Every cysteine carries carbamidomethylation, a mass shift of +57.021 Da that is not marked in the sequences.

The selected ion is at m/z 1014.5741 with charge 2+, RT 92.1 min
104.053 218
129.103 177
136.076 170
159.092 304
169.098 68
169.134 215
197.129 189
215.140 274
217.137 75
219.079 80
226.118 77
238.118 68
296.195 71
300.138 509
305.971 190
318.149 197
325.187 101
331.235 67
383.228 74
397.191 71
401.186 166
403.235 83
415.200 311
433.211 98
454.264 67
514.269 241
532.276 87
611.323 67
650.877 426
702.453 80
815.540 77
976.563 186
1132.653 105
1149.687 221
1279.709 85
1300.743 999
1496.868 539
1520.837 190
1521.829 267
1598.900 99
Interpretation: VSMITPVPAGVGSVTTSILAK (strong, 90%)
Elemental formula: C90H158N22O28S
Bond coverage: 6 of 20
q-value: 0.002
Ions assigned: 104.053 M immonium; 129.103 y1-H2O; 169.098 b2-H2O; 169.134 int PV-CO; 197.129 int PV; 215.140 int IT; 219.079 int SM; 226.118 int PAG; 300.138 b3-H2O; 318.149 b3; 325.187 int VPAG; 331.235 y3; 433.211 int SMIT; 514.269 b5-H2O; 532.276 b5; 611.323 b6-H2O; 650.877 y14^2; 976.563 y10; 1132.653 y12; 1300.743 y14; 1496.868 y16

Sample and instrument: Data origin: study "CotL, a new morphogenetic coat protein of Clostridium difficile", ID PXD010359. Sample from Clostridioides difficile 630. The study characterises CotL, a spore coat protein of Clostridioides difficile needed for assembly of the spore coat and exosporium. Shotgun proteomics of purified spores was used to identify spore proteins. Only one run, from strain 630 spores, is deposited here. Experimental condition: strain: 630; material: spores; extract: total spore proteins, urea 8 M. The proteins were cleaved with trypsin. Spectra were recorded on Q Exactive HF using HCD fragmentation.